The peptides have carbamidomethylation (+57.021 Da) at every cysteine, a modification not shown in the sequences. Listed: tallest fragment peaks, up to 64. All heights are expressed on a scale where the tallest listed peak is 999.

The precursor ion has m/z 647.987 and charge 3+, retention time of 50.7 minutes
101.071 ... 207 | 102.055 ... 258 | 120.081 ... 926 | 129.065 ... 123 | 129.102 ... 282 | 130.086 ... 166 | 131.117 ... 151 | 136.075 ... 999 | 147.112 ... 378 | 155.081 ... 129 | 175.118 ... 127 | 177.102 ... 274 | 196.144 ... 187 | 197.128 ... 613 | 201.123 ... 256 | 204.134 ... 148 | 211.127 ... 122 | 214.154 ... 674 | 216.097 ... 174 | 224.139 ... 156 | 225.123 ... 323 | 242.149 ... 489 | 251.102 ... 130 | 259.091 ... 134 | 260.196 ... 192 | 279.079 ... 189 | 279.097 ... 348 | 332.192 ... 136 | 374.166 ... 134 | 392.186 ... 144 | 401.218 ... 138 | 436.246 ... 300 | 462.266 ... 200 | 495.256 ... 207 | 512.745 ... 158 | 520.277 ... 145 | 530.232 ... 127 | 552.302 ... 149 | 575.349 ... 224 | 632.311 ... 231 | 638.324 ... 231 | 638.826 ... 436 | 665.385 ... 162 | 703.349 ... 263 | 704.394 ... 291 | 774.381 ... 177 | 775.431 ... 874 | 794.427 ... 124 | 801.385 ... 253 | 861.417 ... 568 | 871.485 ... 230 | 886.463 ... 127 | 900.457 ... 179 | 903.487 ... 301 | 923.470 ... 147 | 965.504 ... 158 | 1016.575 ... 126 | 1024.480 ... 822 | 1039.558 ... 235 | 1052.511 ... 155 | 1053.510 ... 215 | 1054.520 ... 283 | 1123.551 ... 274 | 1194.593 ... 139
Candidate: QLGFSGASAVYSAAHYGAGK
ID confidence: 0.99
Alternatives: none in contention
Modified residues: none
Share of listed intensity explained: 50%
Bonds covered: 12 of 19
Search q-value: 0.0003
Protein: Deleted in malignant brain tumors 1 protein-like isoform X1 (LOC116287703, A0A6P8H1H4)
Position in protein: 463-482
Observed mass: 1940.939 Da
Residues whose order the peaks leave open: Q1-L2, G3-S8, G17-A18
Peak annotations:
101.071 ... 207 a1 | 102.055 ... 258 unassigned | 120.081 ... 926 F immonium | 129.065 ... 123 int. GA | 129.102 ... 282 y1-H2O | 130.086 ... 166 y1-NH3 | 131.117 ... 151 unassigned | 136.075 ... 999 Y immonium | 147.112 ... 378 y1 | 155.081 ... 129 unassigned | 175.118 ... 127 unassigned | 177.102 ... 274 unassigned | 196.144 ... 187 unassigned | 197.128 ... 613 unassigned | 201.123 ... 256 unassigned | 204.134 ... 148 y2 | 211.127 ... 122 unassigned | 214.154 ... 674 a2 | 216.097 ... 174 int. SGA | 224.139 ... 156 b2-H2O | 225.123 ... 323 b2-NH3 | 242.149 ... 489 b2 | 251.102 ... 130 int. YS | 259.091 ... 134 unassigned | 260.196 ... 192 unassigned | 279.079 ... 189 unassigned | 279.097 ... 348 unassigned | 332.192 ... 136 y4 | 374.166 ... 134 unassigned | 392.186 ... 144 unassigned | 401.218 ... 138 unassigned | 436.246 ... 300 unassigned | 462.266 ... 200 unassigned | 495.256 ... 207 y5 | 512.745 ... 158 y10^2 | 520.277 ... 145 unassigned | 530.232 ... 127 unassigned | 552.302 ... 149 unassigned | 575.349 ... 224 unassigned | 632.311 ... 231 y6 | 638.324 ... 231 unassigned | 638.826 ... 436 unassigned | 665.385 ... 162 unassigned | 703.349 ... 263 y7 | 704.394 ... 291 unassigned | 774.381 ... 177 y8 | 775.431 ... 874 unassigned | 794.427 ... 124 unassigned | 801.385 ... 253 b9-H2O | 861.417 ... 568 y9 | 871.485 ... 230 unassigned | 886.463 ... 127 unassigned | 900.457 ... 179 b10-H2O | 903.487 ... 301 unassigned | 923.470 ... 147 unassigned | 965.504 ... 158 unassigned | 1016.575 ... 126 unassigned | 1024.480 ... 822 y10 | 1039.558 ... 235 unassigned | 1052.511 ... 155 unassigned | 1053.510 ... 215 unassigned | 1054.520 ... 283 unassigned | 1123.551 ... 274 y11 | 1194.593 ... 139 y12

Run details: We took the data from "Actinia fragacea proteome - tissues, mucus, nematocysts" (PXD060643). The sample analysed here came from Actinia fragacea. Experimental condition: material: nematocysts; extract: SDT buffer protein extract, trypsin digest. Enzymatic digestion was performed using trypsin. The instrument in this experiment was Q Exactive HF.